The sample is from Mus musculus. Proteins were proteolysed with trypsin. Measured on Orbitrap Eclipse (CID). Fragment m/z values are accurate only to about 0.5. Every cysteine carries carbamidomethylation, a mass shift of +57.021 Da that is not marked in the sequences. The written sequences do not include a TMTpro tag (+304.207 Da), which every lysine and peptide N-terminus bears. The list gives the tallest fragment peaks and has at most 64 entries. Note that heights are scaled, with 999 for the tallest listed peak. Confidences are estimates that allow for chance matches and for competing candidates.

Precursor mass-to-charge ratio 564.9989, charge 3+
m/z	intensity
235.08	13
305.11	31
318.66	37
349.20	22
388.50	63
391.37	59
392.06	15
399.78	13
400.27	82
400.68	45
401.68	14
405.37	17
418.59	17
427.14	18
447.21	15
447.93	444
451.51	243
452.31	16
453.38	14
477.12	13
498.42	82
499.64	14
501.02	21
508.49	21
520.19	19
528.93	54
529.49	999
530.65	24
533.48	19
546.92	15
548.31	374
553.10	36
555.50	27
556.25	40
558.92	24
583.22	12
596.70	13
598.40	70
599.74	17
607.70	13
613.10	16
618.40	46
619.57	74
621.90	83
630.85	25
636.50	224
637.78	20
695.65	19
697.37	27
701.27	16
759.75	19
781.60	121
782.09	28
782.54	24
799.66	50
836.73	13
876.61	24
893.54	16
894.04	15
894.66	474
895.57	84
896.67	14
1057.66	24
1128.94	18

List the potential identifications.
LAEYLYANK, probability 99%

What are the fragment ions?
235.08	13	?
305.11	31	?
318.66	37	?
349.20	22	?
388.50	63	?
391.37	59	?
392.06	15	?
399.78	13	?
400.27	82	y4^2
400.68	45	?
401.68	14	?
405.37	17	?
418.59	17	?
427.14	18	?
447.21	15	?
447.93	444	b5^2
451.51	243	y1
452.31	16	?
453.38	14	?
477.12	13	?
498.42	82	?
499.64	14	?
501.02	21	?
508.49	21	?
520.19	19	?
528.93	54	?
529.49	999	b6^2
530.65	24	?
533.48	19	?
546.92	15	?
548.31	374	?
553.10	36	?
555.50	27	?
556.25	40	?
558.92	24	?
583.22	12	?
596.70	13	?
598.40	70	?
599.74	17	?
607.70	13	?
613.10	16	?
618.40	46	?
619.57	74	y3-17
621.90	83	b8^2
630.85	25	?
636.50	224	y3
637.78	20	?
695.65	19	?
697.37	27	?
701.27	16	?
759.75	19	?
781.60	121	b4
782.09	28	?
782.54	24	?
799.66	50	y4
836.73	13	?
876.61	24	b5-18
893.54	16	?
894.04	15	?
894.66	474	b5
895.57	84	b5 13C
896.67	14	?
1057.66	24	b6
1128.94	18	?

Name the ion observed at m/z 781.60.
The ion observed at m/z 781.60 is b4. It represents the first 4 residues (LAEY), charge 1+.